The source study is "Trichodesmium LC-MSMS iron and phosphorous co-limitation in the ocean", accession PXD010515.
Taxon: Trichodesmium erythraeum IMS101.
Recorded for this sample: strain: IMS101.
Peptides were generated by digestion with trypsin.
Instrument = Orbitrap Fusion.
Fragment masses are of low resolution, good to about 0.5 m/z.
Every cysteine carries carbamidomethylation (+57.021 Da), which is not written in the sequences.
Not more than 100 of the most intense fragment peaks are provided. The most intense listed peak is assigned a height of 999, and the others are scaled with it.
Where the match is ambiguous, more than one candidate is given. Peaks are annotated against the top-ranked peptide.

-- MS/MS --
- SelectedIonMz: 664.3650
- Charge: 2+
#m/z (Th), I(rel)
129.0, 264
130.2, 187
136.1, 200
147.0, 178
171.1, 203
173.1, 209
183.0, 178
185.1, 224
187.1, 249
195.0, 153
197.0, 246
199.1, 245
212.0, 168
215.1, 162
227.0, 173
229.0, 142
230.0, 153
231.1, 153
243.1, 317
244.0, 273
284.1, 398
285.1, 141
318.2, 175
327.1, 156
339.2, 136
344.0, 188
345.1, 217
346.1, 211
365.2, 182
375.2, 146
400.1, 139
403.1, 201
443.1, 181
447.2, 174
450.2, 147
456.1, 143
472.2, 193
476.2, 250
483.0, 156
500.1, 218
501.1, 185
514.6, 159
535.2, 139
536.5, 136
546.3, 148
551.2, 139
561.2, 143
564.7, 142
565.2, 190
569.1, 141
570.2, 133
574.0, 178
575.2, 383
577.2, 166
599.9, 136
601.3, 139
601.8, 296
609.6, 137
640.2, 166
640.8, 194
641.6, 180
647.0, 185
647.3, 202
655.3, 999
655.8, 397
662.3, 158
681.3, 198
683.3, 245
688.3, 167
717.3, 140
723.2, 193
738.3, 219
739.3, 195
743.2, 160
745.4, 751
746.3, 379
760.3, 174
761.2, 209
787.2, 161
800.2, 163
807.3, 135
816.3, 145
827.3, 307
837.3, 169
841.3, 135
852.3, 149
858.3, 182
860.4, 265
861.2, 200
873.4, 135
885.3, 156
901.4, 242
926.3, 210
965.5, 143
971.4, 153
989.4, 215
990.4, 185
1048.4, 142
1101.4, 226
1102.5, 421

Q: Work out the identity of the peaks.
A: y3+ 375.2 | y4+ 476.2 | y5+ 575.2 | y6+ 688.3 | y7+ 745.4 | y8+ 860.4 | y9+ 989.4 | y10+ 1102.5 | b3+ 339.2 | b6+ 640.2 | b8+ 852.3 | b4-H2O+ 450.2 | b5-H2O+ 565.2 | b10-H2O+ 1048.4 | p-H2O++ 655.3 | y7+ isotope 746.3

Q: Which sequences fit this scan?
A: QPLEDGLVTISR
Confidence in the match: secure

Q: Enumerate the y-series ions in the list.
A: y3, y4, y5, y6, y7, y8, y9 and y10.

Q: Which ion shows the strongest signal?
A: For m/z 655.3, the assignment is p-H2O++: the whole peptide after loss of water.

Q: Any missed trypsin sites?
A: Zero.